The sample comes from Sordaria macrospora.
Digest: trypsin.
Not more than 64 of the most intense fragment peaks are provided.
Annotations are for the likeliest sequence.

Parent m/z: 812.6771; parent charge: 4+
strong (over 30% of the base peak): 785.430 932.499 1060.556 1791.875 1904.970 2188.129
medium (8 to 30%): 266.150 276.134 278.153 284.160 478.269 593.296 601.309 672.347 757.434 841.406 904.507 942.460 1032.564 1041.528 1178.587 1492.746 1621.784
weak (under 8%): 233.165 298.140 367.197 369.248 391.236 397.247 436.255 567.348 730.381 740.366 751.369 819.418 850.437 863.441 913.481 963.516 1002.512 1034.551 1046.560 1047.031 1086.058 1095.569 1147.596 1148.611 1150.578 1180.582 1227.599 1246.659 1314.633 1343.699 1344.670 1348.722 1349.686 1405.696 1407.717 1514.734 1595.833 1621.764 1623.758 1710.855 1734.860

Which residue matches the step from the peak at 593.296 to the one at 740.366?
The difference is 147.070, which corresponds to phenylalanine (F), residue mass 147.068.

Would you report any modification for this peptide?
Yep: deamidation on N26.

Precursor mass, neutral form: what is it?
A neutral mass of 3246.679 Da follows from (m/z − 1.00728) × 4.

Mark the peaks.
785.430: b7; 1060.556: b9; 2188.129: y21; 932.499: b8; 1904.970: y18; 672.347: b6; 478.269: y4; 942.460: y8; 1178.587: y10; 757.434: a7; 276.134: internal FQ; 1032.564: a9; 904.507: a8; 593.296: y5; 1041.528: y9; 1492.746: y14; 284.160: internal PSV; 266.150: internal PSV-H2O; 278.153: y2; 1621.784: y15; 601.309: b5; 841.406: y7; 740.366: y6; 1734.860: y16; 391.236: y3; 397.247: internal PSVL; 913.481: b17-NH3++; 298.140: internal APE; 1086.058: y21-NH3++; 1095.569: b21-NH3++; 1343.699: b12; 567.348: internal PSVLGL

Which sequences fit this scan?
FRAPEALFQPSVLGLESGGIHVTTFN(deam)SIMK, 99%

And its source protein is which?
Actin (SMACR_04416, A0A8S8ZT67), residues 255 to 284 (not unique: other genes encoding it, 1).